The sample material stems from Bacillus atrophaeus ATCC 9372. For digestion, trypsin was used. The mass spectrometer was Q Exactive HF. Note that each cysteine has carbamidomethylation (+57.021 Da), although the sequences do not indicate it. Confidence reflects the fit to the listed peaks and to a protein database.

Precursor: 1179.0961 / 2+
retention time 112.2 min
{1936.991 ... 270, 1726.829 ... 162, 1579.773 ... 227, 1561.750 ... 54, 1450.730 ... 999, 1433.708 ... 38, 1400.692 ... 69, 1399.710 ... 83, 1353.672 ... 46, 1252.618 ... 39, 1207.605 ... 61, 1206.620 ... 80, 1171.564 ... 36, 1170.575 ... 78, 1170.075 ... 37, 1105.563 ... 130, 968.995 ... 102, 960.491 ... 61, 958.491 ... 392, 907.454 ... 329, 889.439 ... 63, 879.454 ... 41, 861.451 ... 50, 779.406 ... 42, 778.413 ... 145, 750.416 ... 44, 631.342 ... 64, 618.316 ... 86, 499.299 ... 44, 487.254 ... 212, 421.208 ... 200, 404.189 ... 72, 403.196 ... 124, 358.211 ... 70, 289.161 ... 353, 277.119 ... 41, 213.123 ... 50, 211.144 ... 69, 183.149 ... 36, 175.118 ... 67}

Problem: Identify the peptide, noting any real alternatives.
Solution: KYEPLFEPFTFPSGVTIDNR, probability 99%

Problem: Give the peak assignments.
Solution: 1450.730 (y13), 958.491 (y9), 289.161 (y2), 907.454 (b7), 1936.991 (y17), 1579.773 (y14), 487.254 (EPLF internal), 421.208 (b3), 1726.829 (y15), 778.413 (b6), 1105.563 (y10), 403.196 (b3-H2O), 968.995 (y17++), 618.316 (y5), 1399.710 (b11), 1206.620 (y11), 1170.575 (p-NH3++), 404.189 (y3), 358.211 (PLF internal), 211.144 (PL internal), 175.118 (y1), 631.342 (b5), 889.439 (b7-H2O), 960.491 (y17-NH3++), 1561.750 (y14-H2O), 861.451 (y8), 1353.672 (y12), 750.416 (a6), 879.454 (a7), 277.119 (FE internal), 1252.618 (b10), 1433.708 (y13-NH3), 1170.075 (p-H2O++), 183.149 (PL-CO internal)

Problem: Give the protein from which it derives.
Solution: NADH-dependent flavin oxidoreductase (BATR1942_10410, A0ABN3ZAP5), residues 4 to 23.

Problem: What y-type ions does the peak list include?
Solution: y1, y2, y3, y5, y8, y9, y10, y11, y12, y13, y14, y15 and y17.